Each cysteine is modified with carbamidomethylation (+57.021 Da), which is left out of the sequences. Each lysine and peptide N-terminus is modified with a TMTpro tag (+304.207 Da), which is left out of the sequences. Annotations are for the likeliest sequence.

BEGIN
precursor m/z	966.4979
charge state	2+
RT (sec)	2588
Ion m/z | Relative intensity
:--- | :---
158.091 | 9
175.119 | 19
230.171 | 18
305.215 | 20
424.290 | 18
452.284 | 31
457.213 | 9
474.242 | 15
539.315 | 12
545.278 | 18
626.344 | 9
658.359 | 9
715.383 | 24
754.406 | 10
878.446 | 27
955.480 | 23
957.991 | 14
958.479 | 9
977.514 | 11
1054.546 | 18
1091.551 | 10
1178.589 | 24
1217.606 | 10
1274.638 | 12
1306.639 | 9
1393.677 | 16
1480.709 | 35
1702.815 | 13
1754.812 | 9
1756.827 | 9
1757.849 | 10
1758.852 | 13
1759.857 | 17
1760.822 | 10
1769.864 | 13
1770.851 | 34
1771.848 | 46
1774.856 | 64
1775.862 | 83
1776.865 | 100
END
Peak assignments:
y1 +R 175.119
y6 474.242
y7 +A 545.278
y8 +L 658.359
y9 +G 715.383
y10 +Y 878.446
y11 +V 977.514
y12 +N 1091.551
y13 +S 1178.589
y14 +Q 1306.639
y15 +S 1393.677
y16 +S 1480.709
b1 +F 452.284
b2 +S 539.315
b3 +S 626.344
b4 +Q 754.406
b6 +SN 955.480
b7 +V 1054.546
b8 +Y 1217.606
b9 +G 1274.638
b16 1757.849
y1-NH3 158.091
y6-NH3 457.213
a1 424.290
p-NH3++ 957.991
cleaved tag 305.215
b16 isotope 1758.852
b16 2nd isotope 1759.857
Top hit: FSSQSNVYGLAGGAGGR
Confidence: confident
Mods: only the fixed ones
Calculated monoisotopic mass: 1930.9822 Da
Precursor mass error: -0.5 ppm
Share of listed intensity explained: 53%
Source protein: KICSTOR complex protein kaptin (KPTN, Q9Y664)
Location: 22-38
Protein's organism: Homo sapiens
Order taken from the database: G12-G16

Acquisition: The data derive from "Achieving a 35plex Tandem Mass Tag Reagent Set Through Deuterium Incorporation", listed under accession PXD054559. The sample material stems from Homo sapiens. Protease: trypsin. Fragmentation mode: HCD.